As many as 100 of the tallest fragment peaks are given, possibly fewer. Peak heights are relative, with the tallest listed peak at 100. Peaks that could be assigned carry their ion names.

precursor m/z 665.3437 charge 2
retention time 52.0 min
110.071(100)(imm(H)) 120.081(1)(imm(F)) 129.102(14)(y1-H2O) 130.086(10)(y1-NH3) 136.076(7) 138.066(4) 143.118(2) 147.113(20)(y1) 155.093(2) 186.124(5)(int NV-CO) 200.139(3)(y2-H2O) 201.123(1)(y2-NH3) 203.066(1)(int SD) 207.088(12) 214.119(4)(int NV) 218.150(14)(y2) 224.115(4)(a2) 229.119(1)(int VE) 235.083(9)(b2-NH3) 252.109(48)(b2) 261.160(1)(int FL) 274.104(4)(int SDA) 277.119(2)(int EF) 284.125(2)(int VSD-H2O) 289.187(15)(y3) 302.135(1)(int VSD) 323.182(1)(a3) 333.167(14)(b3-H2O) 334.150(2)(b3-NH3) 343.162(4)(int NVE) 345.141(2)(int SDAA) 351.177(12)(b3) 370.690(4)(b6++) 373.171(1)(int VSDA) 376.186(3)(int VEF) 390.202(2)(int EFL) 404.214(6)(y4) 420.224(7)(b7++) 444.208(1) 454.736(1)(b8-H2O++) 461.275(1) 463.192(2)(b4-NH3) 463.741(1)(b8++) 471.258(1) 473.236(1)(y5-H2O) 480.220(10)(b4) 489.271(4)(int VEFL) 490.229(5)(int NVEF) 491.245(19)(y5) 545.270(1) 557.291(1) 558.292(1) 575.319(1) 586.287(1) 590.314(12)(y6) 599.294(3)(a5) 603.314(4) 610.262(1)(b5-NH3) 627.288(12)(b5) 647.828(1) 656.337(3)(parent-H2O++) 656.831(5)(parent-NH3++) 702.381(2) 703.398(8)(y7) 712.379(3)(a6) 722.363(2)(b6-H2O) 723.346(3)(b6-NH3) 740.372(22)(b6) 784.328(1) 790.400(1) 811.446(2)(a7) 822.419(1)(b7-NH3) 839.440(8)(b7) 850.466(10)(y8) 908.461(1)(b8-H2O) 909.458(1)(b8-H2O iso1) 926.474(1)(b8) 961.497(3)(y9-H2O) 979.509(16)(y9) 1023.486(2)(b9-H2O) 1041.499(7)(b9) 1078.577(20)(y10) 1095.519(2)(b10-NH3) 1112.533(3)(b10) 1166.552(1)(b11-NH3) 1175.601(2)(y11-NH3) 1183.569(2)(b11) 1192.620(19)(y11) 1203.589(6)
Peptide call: HNVEFLVSDAAK (confidence 99%)
PTMs: none | Bond coverage: 11 of 11 | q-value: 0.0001 | Neutral mass: 1328.673 Da | Residues whose order the peaks leave open: none

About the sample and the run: Proteolysis was carried out with trypsin. Spectra were recorded on Orbitrap Exploris 480 using HCD fragmentation.